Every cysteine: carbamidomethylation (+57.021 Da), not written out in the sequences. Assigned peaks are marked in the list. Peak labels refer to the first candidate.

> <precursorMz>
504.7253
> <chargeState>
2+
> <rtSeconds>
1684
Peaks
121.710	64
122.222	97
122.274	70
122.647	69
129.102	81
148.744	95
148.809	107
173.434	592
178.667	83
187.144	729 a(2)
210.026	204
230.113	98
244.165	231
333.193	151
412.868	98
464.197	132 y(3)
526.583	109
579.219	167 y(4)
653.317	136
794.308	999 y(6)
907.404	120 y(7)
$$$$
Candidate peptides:
- TLSQDECR (near certain)
PTMs: only the fixed ones | Molecular formula: C38H65N13O17S | Error: +1.8 ppm | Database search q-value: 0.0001 | Taxon: Mus musculus | Measured neutral mass: 1007.436 Da

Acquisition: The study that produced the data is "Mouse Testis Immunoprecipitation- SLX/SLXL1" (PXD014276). Sample: Mus musculus. Digestion: trypsin. The peptide ions were fragmented by HCD.